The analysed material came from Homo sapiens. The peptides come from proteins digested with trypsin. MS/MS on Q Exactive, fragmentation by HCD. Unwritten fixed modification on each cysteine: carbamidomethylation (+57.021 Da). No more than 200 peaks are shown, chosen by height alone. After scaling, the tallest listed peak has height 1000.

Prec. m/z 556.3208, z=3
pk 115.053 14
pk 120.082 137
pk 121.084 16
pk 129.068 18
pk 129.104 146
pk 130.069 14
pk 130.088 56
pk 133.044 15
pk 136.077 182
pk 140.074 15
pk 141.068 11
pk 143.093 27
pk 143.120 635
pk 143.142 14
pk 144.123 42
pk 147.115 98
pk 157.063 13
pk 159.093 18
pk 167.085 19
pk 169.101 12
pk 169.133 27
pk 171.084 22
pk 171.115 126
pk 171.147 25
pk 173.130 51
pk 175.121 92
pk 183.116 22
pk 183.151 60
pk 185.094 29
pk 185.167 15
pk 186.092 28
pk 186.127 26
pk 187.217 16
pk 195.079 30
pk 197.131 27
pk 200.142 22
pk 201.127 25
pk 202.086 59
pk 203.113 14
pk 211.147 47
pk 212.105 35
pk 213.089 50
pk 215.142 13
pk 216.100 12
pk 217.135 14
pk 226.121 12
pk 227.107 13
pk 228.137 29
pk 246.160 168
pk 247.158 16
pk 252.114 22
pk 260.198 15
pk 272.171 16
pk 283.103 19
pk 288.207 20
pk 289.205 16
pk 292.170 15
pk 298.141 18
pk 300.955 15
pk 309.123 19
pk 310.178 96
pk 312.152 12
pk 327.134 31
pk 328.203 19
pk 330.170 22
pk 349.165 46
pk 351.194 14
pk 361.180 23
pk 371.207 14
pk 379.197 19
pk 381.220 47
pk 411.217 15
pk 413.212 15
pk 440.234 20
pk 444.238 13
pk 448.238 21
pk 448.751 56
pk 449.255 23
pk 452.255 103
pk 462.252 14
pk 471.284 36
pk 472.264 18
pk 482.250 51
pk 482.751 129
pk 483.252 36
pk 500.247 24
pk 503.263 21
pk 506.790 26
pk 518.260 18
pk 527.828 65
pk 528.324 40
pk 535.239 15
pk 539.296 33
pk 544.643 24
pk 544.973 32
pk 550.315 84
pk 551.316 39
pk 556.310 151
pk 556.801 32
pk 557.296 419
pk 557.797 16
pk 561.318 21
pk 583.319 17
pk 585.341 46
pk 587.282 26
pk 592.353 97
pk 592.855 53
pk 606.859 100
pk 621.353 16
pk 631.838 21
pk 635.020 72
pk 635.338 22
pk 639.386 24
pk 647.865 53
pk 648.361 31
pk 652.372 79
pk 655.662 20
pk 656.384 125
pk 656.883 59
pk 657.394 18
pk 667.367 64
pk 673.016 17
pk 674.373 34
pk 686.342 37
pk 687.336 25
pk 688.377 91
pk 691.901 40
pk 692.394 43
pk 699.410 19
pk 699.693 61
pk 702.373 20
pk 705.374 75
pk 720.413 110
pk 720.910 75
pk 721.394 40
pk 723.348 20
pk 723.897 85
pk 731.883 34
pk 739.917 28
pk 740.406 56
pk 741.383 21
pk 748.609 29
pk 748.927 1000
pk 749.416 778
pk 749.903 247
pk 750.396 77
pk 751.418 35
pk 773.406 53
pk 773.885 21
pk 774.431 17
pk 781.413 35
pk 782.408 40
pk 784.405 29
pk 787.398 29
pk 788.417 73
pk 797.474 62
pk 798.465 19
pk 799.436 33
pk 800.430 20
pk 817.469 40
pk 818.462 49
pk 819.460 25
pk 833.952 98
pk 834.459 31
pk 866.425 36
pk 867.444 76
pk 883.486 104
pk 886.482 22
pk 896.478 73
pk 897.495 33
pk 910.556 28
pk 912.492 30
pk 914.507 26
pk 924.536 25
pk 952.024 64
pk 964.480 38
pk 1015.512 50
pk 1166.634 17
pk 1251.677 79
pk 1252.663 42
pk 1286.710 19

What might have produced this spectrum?
1. GIGGAQELSLRPLEAR (confidence 0.99)

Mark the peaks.
- 143.120: a2
- 144.123: a2 M+1
- 171.115: b2
- 175.121: y1
- 200.142: a3
- 228.137: b3
- 246.160: y2
- 330.170: ELS internal
- 471.284: y8(2+)
- 527.828: y9(2+)
- 550.315: p-H2O(3+)
- 585.341: y5
- 592.353: y10(2+)
- 592.855: y10(2+) M+1
- 647.865: y11-NH3(2+)
- 648.361: y11-NH3(2+) M+1
- 656.384: y11(2+)
- 656.883: y11(2+) M+1
- 691.901: y12(2+)
- 720.413: y13(2+)
- 720.910: y13(2+) M+1
- 739.917: y14-H2O(2+)
- 740.406: y14-NH3(2+)
- 748.927: y14(2+)
- 924.536: y8-NH3